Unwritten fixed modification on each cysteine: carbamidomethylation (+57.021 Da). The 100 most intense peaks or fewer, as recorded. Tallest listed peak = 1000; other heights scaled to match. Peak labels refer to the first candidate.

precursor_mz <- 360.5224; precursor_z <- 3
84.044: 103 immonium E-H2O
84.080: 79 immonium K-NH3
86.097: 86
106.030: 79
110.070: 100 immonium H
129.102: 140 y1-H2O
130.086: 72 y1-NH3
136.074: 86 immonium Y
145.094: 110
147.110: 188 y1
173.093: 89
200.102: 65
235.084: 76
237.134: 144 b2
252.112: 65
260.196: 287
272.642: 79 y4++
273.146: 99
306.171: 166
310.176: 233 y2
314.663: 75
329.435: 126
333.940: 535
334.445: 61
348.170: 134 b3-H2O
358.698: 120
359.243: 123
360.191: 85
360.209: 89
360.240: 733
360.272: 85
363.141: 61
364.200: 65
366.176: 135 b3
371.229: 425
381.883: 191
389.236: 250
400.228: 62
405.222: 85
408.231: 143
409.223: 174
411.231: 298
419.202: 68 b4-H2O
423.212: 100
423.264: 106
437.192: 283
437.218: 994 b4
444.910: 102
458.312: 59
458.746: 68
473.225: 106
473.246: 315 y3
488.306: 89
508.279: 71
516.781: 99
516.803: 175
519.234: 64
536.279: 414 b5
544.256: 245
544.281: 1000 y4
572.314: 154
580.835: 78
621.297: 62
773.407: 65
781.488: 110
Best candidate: HVEAVAYYK (prob. 99%)
Mods: none; Calculated mass: 1078.5447 Da; Cleavages seen: 7 of 8; Protein match: Small glutamine-rich tetratricopeptide repeat-containing protein alpha (SGTA, O43765); Observed mass: 1078.545 Da; Order not shown by the fragments: H1-V2

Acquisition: Origin (species): Homo sapiens. Tryptic peptides from 4 µg cell lysate, injected onto 2 m monolithic silica C18 capillary column (100 µm i.d.), 8 h gradient at 500 nL/min, TripleTOF 5600. Experimental condition: material: induced pluripotent stem cells; strain: 32R1-P32. Protease: trypsin. The instrument used was TripleTOF 5600.